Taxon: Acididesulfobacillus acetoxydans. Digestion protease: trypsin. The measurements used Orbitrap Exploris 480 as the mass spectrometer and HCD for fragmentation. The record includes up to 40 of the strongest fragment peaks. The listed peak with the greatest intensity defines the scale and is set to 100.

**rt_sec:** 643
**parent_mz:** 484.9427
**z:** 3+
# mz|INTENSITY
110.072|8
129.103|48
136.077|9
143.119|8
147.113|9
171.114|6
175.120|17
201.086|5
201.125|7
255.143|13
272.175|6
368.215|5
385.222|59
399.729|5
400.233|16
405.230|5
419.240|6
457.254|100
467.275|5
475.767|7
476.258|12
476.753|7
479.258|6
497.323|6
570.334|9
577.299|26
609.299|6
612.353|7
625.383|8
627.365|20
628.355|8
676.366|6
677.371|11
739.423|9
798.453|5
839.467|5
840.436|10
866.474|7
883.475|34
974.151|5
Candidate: VRLAGQGGSGLGGAPR
Assignment confidence: 99%
Elemental formula: C60H105N23O19
Theoretical neutral mass: 1451.7957 Da
Matched intensity: 49%
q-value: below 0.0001
Protein match: Curved DNA-binding protein (DEACI_2490, A0A8S0WZ70)
Taxon: Acididesulfobacillus acetoxydans
Observed mass: 1451.806 Da
Residues whose order the peaks leave open: R2-G5, G13-A14
Fragment annotation:
GL-CO internal: 143.119
GL internal: 171.114
y1: 175.120
y2-NH3: 255.143
y2: 272.175
y4: 400.233
y5: 457.254
prec-NH3+++: 479.258
b5: 497.323
y6: 570.334
b6: 625.383
y7: 627.365
y15++: 677.371
b8: 739.423
b10: 883.475